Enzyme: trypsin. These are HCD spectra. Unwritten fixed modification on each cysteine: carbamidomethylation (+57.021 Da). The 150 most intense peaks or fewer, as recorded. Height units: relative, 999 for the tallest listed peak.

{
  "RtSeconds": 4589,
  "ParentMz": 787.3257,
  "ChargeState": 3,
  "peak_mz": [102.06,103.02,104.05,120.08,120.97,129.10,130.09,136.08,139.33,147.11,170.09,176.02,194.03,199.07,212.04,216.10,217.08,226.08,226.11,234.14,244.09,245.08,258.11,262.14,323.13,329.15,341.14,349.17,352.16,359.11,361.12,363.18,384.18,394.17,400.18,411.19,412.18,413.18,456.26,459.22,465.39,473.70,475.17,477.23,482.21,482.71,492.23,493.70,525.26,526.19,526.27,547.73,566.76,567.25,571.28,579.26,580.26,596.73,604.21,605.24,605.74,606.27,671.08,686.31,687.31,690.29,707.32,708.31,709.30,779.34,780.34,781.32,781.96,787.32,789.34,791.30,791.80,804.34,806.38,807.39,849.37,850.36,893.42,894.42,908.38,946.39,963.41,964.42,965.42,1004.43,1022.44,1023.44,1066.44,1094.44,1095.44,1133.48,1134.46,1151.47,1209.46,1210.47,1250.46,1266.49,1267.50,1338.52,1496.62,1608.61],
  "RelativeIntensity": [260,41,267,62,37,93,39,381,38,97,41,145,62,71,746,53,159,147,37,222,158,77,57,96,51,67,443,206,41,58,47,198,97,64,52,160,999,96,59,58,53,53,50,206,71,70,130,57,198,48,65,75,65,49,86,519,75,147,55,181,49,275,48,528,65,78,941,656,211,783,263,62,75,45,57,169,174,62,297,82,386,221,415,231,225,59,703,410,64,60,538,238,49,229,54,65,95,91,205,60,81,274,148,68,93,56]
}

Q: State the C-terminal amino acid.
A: K = lysine.

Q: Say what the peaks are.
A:
- 147.11: y1
- 262.14: y2
- 363.18: y3
- 492.23: y4
- 579.26: y5
- 708.31: y6
- 779.34: y7
- 908.38: y8
- 1022.44: y9
- 1151.47: y10
- 1266.49: y11
- 456.26: b4
- 571.28: b5
- 686.31: b6
- 849.37: b7
- 963.41: b8
- 482.21: b8^2+
- 1094.44: b9
- 547.73: b9^2+
- 1209.46: b10
- 605.24: b10^2+
- 1338.52: b11
- 791.30: b13^2+
- 129.10: y1-18
- 130.09: y1-17
- 690.29: y6-18
- 1004.43: y9-18
- 1134.46: y10-17
- 946.39: b8-17
- 473.70: b8-17^2+
- 596.73: b10-17^2+
- 781.32: precursor-18^3+
- 787.32: precursor^3+
- 199.07: int(ES-18)
- 216.10: int(EN-28)
- 217.08: int(ES)
- 226.08: int(EN-18)
- 244.09: int(EN)
- 245.08: int(ED)
- 361.12: int(NMD)
- 102.06: immonium E
- 104.05: immonium M
- 136.08: immonium Y
- 482.71: b8^2+ iso1
- 580.26: y5 iso1
- 605.74: b10^2+ iso1
- 687.31: b6 iso1
- 780.34: y7 iso1
- 791.80: b13^2+ iso1
- 964.42: b8 iso1
- 965.42: b8 iso2
- 1023.44: y9 iso1
- 1095.44: b9 iso1
- 1210.47: b10 iso1
- 1267.50: y11 iso1

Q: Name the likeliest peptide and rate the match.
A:
  LRGEDDYNMDENEAESETDK (90%)

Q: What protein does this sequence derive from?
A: Golgi membrane protein 1 (GOLM1, Q8NBJ4), residues 345 to 364.

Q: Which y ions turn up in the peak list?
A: y1, y2, y3, y4, y5, y6, y7, y8, y9, y10 and y11.

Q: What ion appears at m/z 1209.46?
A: m/z 1209.46 is labelled b10, which refers to the first 10 residues (LRGEDDYNMD), charge 1+.

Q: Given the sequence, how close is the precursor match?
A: theoretical_mz=787.3204; error=+6.7 ppm.